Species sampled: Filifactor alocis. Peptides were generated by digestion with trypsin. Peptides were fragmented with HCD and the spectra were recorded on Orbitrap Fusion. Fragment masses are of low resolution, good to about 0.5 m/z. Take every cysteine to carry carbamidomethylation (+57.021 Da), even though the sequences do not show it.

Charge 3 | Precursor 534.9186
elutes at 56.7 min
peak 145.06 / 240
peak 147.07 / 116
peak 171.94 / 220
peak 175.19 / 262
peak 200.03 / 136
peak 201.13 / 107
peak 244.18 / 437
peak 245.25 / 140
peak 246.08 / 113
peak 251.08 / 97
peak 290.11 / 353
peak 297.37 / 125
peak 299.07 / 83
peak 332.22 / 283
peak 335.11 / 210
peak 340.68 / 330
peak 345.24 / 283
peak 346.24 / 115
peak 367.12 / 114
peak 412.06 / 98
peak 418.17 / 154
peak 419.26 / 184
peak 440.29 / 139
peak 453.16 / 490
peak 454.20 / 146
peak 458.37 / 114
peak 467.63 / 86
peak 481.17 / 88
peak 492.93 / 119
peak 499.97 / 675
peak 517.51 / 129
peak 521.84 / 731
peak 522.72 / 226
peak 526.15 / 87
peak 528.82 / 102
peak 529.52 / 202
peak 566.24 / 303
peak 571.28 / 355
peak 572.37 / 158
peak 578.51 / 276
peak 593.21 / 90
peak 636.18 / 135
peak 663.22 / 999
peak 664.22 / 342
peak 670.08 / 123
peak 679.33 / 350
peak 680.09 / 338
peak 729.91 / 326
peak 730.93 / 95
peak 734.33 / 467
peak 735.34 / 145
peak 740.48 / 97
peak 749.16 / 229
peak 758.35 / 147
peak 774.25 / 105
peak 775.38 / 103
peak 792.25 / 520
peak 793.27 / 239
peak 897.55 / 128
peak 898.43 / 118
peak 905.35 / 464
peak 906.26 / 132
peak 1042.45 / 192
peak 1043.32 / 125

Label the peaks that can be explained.
y1 +R at 175.19 | y2 +D at 290.11 | y3 +E at 419.26 | y4 +F at 566.24 | y5 +P at 663.22 | y5 2+ at 332.22 | y6 +E at 792.25 | y7 +I at 905.35 | y7 2+ at 453.16 | y8 +H at 1042.45 | y8 2+ at 521.84 | y9 2+ +I at 578.51 | y10 2+ +D at 636.18 | y11 2+ +S at 679.33 | y12 2+ +T at 729.91 | y13 2+ +G at 758.35 | b2 +SG at 145.06 | b11 2+ at 593.21 | y6-H2O at 774.25 | b7-H2O 2+ at 340.68 | y5 isotope at 664.22 | y6 isotope at 793.27 | y7 isotope at 906.26 | y8 isotope at 1043.32

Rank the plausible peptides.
{"SGTSDIHIEPFEDR": 0.99}

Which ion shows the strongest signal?
The peak at m/z 663.22 is y5: the last 5 residues (PFEDR), charge 1+.

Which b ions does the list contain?
b2 and b11.

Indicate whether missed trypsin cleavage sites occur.
Missed sites: 0.

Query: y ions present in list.
y1, y2, y3, y4, y5, y6, y7, y8, y9, y10, y11, y12 and y13.